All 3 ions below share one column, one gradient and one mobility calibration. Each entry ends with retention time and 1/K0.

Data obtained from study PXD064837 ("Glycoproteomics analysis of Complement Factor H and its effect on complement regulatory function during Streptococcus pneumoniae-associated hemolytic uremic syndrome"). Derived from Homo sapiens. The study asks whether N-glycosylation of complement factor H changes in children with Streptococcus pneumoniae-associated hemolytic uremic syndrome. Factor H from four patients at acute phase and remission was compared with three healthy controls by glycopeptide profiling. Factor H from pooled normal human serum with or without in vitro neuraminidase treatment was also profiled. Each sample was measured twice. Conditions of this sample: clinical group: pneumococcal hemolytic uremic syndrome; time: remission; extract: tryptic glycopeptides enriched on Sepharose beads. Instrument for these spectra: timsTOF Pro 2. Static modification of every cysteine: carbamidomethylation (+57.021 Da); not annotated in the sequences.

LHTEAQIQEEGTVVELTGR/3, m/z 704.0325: 12.1 min, 1/K0 0.914
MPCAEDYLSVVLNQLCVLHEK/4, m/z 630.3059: 22.6 min, 1/K0 0.906
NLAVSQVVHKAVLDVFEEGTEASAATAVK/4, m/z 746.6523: 19.9 min, 1/K0 1.016